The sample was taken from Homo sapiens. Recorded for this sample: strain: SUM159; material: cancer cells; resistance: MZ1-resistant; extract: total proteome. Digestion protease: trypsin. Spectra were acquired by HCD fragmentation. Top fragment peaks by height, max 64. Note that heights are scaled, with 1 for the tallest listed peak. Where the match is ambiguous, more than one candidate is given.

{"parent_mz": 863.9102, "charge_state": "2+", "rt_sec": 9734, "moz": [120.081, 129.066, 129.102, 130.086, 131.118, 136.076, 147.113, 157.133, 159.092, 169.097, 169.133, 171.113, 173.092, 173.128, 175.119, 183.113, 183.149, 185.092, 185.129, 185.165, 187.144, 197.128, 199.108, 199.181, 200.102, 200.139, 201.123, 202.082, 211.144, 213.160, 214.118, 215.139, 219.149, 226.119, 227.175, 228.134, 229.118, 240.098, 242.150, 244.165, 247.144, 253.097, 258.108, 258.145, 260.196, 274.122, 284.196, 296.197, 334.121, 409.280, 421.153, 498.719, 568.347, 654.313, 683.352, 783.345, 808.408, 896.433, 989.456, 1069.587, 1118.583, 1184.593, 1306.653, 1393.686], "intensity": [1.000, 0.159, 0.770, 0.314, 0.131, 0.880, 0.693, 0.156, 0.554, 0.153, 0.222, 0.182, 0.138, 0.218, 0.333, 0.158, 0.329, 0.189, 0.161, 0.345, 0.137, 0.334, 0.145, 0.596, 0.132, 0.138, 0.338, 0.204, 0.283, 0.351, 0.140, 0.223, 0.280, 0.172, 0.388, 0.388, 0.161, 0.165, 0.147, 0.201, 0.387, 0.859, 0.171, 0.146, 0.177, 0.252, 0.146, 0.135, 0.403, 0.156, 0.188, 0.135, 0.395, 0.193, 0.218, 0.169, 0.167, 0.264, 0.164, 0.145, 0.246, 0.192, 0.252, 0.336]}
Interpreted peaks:
120.081  imm F
129.102  y1-H2O
130.086  y1-NH3
147.113  y1
159.092  imm W
334.121  b2
421.153  b3
654.313  y6
783.345  y7
896.433  y8
1306.653  y12
1393.686  y13
Best match: WM[Oxidation]SPEAILEGDFSTK 0.90
PTMs: oxidation on M2 | Elemental formula: C77H115N17O26S | Error: +8.0 ppm | Backbone bonds with an ion: 6 of 14 | Protein's organism: Homo sapiens | Neutral mass: 1725.806 Da